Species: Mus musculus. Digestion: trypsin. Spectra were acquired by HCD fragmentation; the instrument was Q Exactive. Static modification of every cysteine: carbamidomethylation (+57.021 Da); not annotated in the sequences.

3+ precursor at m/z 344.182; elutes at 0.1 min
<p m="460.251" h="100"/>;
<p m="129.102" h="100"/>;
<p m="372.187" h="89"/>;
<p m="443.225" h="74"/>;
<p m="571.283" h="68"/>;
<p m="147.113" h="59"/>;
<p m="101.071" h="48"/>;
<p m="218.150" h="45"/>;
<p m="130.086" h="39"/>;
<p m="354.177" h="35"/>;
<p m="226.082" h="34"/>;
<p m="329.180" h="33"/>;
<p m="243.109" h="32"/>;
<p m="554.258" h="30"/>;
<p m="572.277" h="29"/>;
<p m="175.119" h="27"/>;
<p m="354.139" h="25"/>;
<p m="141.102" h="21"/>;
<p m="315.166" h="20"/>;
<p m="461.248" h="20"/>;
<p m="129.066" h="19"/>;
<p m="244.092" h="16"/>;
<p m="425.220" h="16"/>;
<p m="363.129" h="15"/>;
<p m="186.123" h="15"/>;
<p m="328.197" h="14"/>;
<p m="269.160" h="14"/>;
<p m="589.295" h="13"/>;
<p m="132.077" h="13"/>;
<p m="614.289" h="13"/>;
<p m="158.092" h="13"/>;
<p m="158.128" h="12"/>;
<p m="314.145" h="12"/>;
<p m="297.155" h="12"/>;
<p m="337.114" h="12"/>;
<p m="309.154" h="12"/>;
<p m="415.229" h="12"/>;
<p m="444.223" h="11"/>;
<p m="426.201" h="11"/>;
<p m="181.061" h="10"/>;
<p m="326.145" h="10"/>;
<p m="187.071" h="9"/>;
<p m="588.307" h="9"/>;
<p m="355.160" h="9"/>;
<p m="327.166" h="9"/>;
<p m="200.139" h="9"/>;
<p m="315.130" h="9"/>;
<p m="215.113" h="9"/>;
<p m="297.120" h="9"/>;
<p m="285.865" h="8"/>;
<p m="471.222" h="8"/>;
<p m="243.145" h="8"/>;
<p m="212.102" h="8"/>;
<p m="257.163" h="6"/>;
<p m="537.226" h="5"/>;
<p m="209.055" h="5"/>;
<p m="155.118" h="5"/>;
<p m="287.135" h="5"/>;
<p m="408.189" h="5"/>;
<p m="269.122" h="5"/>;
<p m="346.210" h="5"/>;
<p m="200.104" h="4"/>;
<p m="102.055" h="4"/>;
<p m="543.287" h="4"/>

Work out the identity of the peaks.
imm(Q) at 101.071, imm(E) at 102.055, int. GA at 129.066, y1-H2O at 129.102, y1-NH3 at 130.086, y1 at 147.113, a2 at 158.128, b2 at 186.123, int. GE at 187.071, int. AQ at 200.104, y2-H2O at 200.139, int. QN-CO at 215.113, y2 at 218.150, int. GEG-H2O at 226.082, int. QN at 243.109, int. GEG at 244.092, b3-H2O at 297.155, int. AQN at 314.145, int. GEGA at 315.130, b3 at 315.166, y3-H2O at 328.197, y3-NH3 at 329.180, y3 at 346.210, b4-H2O at 354.177, b4-NH3 at 355.160, b4 at 372.187, a5 at 415.229, b5-NH3 at 426.201, b5 at 443.225, y4 at 460.251, a6 at 543.287, b6-NH3 at 554.258, b6 at 571.283, y5 at 588.307

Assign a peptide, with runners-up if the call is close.
1) KGEGAQNQAK	high, 99%

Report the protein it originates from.
Ribosome-binding protein 1 (Rrbp1, Q99PL5), residues 220 to 229.

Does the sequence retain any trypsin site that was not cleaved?
Cleavage was missed after K1, for a total of 1.

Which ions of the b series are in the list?
b2, b3, b4, b5 and b6.

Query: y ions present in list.
y1, y2, y3, y4 and y5.